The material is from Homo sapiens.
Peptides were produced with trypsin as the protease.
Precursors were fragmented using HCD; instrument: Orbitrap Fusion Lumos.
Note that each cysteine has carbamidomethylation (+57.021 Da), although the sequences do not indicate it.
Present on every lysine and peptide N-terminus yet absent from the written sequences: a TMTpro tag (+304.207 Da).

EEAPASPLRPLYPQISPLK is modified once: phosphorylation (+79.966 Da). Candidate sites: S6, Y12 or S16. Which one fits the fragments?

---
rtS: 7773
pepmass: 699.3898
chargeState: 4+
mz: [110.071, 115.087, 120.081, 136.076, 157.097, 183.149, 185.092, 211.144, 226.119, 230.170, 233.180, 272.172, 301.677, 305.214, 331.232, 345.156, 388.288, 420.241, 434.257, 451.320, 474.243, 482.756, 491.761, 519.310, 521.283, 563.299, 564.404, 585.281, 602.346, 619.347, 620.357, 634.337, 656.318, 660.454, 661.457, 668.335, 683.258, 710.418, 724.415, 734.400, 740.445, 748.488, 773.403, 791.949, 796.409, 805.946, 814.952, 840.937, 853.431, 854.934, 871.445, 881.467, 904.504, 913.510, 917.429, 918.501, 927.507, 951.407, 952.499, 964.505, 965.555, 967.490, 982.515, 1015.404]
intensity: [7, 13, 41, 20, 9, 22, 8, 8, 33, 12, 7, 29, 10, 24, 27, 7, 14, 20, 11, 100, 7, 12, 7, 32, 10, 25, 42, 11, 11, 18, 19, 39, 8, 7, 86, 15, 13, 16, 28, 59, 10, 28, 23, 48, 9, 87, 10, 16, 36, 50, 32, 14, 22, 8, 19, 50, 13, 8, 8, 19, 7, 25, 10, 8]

The modification is on S6: EEAPAS(ph)PLRPLYPQISPLK. S6 fits b9^2 at 668.335 and b11^2 at 773.403; the alternative, Y12, fails to. Judged by y4 at 748.488, b12^2 at 854.934 and b14^2 at 967.490, the fit is to S6 and not to S16.

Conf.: 99%
Annotation:
451.320,y1
805.946,b12-H3PO4^2
661.457,y3
854.934,b12^2
918.501,b14-H3PO4^2
564.404,y2
634.337,b3
226.119,int. PQ
871.445,b6-H3PO4
724.415,b11-H3PO4^2
748.488,y4
331.232,y3^2
563.299,b2
967.490,b14^2
305.214,intact tag
773.403,b11^2
183.149,int. PL-CO
136.076,imm. Y
619.347,b9-H3PO4^2
668.335,b9^2
434.257,b1
740.445,int. PLRPLY
157.097,int. SP-CO
185.092,int. SP
951.407,b6-H2O
211.144,int. PL